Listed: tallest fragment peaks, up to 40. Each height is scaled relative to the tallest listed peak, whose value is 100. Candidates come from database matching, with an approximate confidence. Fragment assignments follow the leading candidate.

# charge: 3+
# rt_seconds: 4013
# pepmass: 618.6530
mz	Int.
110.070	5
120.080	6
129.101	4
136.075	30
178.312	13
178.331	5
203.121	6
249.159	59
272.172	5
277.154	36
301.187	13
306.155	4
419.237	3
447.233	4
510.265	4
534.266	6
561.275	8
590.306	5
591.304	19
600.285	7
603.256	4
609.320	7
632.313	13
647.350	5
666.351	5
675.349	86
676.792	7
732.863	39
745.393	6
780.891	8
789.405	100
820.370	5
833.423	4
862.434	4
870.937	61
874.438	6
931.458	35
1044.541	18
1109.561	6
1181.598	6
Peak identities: immonium H (110.070); immonium Y (136.075); a2 (249.159); b2 (277.154); internal PAH (306.155); internal PAHL (419.237); y4 (447.233); y5 (561.275); y11²⁺ (591.304); y6 (632.313); b12²⁺ (647.350); y13-H2O²⁺ (666.351); y13²⁺ (675.349); y14²⁺ (732.863); y7 (745.393); y15-NH3²⁺ (780.891); y15²⁺ (789.405); y16²⁺ (870.937); y8 (874.438); y9 (931.458); y10 (1044.541); b10 (1109.561); y11 (1181.598)
Proposed sequence: IYLDPAHLGEIANANSR, very high, 99%
Formula: C81H128N24O26; Cleavages seen: 12 of 16; Neutral mass: 1852.937 Da

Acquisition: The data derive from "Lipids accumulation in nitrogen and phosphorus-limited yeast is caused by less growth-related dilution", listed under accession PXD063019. Species in the dataset: Yarrowia lipolytica and Rhodotorula toruloides. Sample details: strain: IFO0880; material: cells; method: label-free data-dependent acquisition, Orbitrap Fusion Lumos. Peptides were produced with trypsin as the protease. These are HCD spectra.